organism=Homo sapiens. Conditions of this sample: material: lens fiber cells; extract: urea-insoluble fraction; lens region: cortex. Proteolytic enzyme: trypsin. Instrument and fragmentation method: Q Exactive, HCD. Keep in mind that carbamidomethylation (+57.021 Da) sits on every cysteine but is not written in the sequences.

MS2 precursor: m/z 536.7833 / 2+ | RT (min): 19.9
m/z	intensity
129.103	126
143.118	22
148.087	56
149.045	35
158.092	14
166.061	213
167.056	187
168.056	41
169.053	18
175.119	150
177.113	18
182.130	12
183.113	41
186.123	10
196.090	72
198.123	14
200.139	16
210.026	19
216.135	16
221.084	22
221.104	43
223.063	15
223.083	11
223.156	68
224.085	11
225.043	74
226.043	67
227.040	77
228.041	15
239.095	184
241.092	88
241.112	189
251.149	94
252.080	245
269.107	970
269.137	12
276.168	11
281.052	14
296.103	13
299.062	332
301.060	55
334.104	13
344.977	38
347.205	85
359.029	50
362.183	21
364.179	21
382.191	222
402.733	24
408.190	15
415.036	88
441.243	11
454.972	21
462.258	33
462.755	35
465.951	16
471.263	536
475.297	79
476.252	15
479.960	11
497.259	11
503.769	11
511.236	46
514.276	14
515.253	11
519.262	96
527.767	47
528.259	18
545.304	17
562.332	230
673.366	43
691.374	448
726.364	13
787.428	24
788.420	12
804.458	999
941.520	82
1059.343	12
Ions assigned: y1 (175.119), y2 (276.168), y3 (347.205), y4 (475.297), y5 (562.332), y6 (691.374), y7 (804.458), y7²⁺ (402.733), y8 (941.520), y8²⁺ (471.263), b2 (269.107), b3 (382.191), b4 (511.236), b6 (726.364), y1-NH3 (158.092), y5-NH3 (545.304), y6-H2O (673.366), y7-NH3 (787.428), y8-H2O²⁺ (462.258), b3-H2O (364.179), a2 (241.112), SK-H2O internal (198.123), KA internal (200.139), SK internal (216.135), HL-CO internal (223.156), HL internal (251.149)
Proposed peptides:
#1 MHLESKATR, 0.99
Calculated mass: 1071.5495 Da
Error: +2.4 ppm
Intensity explained: 62%
Bonds covered: 8 of 8
Organism: Homo sapiens
Observed mass: 1071.552 Da